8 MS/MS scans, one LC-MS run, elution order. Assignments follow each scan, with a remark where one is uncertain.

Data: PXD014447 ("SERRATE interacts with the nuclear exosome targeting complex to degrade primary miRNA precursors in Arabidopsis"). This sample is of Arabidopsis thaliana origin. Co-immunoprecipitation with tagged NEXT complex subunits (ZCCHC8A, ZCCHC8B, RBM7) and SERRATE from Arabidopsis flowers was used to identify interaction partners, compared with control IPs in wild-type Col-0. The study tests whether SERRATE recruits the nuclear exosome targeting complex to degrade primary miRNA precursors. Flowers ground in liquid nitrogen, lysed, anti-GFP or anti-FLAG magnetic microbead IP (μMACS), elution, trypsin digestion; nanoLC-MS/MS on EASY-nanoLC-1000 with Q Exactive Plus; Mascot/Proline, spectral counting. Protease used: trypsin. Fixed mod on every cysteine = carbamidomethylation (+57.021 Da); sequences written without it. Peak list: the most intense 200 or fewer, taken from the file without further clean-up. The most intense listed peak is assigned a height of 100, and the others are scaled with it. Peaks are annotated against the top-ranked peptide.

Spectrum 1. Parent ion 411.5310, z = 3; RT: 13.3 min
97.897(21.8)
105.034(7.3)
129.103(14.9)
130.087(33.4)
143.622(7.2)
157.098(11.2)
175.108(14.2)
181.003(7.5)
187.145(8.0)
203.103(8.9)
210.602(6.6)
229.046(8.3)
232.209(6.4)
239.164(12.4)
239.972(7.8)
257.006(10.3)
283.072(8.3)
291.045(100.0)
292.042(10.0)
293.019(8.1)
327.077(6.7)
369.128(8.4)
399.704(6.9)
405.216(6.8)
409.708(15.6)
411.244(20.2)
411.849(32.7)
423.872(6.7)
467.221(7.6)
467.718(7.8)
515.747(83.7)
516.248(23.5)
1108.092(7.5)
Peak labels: 175.108 (a2+), 203.103 (b2+), 409.708 (y6++), 467.221 (y7++), 467.718 (y7++ isotope), 515.747 (y8++), 516.248 (y8++ isotope)
Proposed sequence: TTPDRQQACR
Confidence: fair, 80%

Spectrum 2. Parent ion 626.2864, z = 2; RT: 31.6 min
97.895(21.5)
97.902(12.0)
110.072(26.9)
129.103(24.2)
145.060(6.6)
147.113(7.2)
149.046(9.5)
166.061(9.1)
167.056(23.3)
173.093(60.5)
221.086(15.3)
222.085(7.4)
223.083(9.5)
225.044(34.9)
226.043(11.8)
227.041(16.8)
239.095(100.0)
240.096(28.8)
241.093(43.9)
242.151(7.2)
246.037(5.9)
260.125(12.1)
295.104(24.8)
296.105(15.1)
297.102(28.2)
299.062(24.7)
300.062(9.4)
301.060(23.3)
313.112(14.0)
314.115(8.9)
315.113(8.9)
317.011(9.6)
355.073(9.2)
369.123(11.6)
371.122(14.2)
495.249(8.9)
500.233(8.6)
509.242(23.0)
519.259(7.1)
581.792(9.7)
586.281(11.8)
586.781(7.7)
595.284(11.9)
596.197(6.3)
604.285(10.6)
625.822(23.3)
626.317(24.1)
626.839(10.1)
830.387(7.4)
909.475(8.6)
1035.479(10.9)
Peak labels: nothing assigned
Proposed sequence: not identified

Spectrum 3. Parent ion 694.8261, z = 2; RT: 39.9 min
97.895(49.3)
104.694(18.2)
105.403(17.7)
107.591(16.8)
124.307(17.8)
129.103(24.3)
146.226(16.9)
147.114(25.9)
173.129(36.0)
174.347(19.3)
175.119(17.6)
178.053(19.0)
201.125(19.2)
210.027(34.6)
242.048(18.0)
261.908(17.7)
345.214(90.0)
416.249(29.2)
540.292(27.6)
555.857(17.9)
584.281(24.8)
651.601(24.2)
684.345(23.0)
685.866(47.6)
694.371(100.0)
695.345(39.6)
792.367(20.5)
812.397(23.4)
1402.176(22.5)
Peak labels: nothing assigned
Proposed sequence: not identified

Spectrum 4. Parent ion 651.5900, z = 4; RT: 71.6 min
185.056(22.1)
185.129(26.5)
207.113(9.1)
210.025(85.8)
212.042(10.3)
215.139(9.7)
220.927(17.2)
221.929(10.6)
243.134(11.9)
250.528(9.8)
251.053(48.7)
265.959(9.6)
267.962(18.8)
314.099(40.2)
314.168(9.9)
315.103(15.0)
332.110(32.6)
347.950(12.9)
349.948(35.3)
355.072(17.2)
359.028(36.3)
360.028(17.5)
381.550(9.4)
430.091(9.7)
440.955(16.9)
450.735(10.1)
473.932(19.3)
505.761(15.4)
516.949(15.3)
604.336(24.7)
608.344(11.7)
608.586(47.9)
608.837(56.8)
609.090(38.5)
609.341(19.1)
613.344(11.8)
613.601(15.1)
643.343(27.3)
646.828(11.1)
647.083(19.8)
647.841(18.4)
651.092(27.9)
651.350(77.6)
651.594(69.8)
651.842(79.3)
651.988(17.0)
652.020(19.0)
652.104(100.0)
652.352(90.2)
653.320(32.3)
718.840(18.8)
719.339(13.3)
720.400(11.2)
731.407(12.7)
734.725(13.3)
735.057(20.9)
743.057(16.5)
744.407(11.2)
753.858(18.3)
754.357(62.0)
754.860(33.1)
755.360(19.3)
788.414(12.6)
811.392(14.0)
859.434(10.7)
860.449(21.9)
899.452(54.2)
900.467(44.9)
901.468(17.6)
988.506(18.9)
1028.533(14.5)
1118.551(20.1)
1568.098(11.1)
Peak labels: nothing assigned
Proposed sequence: none found

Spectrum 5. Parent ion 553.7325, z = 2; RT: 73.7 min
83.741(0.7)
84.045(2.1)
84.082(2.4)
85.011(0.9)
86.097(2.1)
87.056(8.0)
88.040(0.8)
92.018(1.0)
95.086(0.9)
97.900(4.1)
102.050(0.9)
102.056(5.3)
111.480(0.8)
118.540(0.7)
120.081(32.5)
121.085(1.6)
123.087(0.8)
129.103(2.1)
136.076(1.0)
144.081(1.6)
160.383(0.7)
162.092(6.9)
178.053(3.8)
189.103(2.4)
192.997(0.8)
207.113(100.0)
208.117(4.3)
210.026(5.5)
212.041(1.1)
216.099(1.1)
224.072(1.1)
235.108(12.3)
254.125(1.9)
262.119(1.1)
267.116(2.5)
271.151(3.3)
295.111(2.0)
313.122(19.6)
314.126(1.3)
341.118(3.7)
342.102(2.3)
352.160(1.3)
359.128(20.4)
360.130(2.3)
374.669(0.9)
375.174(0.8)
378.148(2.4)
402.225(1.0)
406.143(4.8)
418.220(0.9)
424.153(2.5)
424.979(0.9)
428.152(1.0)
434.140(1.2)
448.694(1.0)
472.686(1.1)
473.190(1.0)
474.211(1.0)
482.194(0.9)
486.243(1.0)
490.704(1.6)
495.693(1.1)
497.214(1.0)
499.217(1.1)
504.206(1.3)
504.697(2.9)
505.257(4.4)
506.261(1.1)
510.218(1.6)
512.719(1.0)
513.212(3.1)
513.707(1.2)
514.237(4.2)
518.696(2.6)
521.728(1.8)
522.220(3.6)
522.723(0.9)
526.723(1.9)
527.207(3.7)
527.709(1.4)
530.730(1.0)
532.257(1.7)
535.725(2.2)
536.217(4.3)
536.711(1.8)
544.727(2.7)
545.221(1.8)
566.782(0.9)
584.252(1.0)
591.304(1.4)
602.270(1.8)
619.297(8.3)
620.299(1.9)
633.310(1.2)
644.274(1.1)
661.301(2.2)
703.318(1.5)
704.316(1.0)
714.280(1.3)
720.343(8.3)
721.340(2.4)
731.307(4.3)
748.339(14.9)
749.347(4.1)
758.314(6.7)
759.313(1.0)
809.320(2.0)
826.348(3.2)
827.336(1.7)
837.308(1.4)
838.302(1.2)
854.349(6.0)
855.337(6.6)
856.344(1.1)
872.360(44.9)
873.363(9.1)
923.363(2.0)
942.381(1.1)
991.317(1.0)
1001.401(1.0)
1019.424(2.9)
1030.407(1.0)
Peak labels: nothing assigned
Proposed sequence: unknown

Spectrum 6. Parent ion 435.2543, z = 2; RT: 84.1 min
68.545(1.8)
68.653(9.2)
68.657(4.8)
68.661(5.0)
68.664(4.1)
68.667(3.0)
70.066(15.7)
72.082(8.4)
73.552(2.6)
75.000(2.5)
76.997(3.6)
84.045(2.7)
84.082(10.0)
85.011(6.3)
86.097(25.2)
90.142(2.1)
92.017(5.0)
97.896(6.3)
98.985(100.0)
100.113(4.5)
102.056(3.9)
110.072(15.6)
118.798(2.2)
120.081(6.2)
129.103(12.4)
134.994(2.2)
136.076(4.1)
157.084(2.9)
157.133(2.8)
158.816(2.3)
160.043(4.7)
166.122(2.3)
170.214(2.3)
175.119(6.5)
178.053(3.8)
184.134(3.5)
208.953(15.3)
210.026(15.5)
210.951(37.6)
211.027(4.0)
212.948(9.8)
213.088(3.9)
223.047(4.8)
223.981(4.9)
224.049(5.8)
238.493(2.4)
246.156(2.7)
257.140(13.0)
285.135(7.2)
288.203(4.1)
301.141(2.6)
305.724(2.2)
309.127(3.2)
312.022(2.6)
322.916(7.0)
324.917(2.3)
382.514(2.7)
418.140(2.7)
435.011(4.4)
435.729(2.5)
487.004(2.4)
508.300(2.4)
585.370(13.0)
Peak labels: nothing assigned
Proposed sequence: unidentified

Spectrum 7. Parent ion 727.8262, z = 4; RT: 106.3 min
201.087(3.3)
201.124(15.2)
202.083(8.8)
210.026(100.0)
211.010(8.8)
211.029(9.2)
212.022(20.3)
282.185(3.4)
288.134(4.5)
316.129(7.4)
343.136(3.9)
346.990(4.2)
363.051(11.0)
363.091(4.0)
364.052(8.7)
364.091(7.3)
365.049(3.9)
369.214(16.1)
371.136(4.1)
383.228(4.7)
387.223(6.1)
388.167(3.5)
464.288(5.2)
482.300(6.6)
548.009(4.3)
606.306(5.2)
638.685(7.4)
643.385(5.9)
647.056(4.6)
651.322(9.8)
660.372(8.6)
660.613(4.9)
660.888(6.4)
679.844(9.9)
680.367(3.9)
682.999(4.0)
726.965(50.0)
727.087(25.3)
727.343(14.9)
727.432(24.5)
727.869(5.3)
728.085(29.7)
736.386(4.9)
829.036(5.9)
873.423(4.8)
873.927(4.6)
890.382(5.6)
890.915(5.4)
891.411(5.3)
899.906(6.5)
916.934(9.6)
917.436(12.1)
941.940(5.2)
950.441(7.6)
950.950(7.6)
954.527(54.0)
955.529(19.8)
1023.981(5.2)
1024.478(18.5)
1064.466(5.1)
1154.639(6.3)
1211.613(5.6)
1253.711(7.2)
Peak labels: nothing assigned
Proposed sequence: unknown

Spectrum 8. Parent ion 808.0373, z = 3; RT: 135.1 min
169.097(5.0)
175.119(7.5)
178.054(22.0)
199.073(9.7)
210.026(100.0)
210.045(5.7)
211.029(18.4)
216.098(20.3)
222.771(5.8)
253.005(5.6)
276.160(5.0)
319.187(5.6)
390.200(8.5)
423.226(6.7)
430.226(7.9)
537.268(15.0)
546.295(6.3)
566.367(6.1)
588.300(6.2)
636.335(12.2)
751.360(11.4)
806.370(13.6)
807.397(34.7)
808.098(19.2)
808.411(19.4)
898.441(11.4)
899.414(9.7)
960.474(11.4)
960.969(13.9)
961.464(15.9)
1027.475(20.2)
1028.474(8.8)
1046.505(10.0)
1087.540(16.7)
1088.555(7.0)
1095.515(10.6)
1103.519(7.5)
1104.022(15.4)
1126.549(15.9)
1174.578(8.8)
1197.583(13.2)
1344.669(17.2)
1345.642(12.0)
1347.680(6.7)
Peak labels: nothing assigned
Proposed sequence: unknown